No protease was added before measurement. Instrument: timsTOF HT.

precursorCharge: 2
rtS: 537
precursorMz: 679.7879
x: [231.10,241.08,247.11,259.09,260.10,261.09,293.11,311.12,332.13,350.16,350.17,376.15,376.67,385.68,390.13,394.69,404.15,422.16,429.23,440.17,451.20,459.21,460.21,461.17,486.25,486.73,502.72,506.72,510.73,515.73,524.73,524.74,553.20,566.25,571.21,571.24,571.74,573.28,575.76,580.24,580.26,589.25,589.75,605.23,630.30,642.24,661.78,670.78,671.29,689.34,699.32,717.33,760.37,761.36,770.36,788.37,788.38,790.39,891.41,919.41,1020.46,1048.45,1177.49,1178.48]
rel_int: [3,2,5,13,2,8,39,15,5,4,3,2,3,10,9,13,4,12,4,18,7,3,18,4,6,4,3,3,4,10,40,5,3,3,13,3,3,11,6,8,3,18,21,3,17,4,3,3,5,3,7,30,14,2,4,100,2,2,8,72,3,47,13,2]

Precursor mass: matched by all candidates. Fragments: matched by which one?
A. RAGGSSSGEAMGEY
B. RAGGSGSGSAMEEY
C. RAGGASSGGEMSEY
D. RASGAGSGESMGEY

Candidate B. Compare the matched b and y ions: 6 for A, 17 for B, 5 for C and 5 for D.

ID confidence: 99%
Annotation:
788.37: b10
919.41: b11
1048.45: b12
524.73: b12 2+
293.11: y2-H2O
717.33: b9
589.75: b13 2+ isotope
589.25: b13 2+
460.21: b11 2+
440.17: y3
630.30: b8
311.12: y2
760.37: a10
1177.49: b13
394.69: b10 2+
571.21: y4
422.16: y3-H2O
573.28: b7
385.68: b10-H2O 2+
515.73: b12-H2O 2+
390.13: int(MEE)
891.41: a11
580.24: b13-H2O 2+
699.32: b9-H2O
451.20: b11-H2O 2+
486.25: b6
671.29: p-H2O 2+ isotope
332.13: int(AME)
770.36: b10-H2O
429.23: b5
350.16: b9-H2O 2+
642.24: y5
461.17: int(AMEE)
1020.46: a12
553.20: y4-H2O
670.78: p-H2O 2+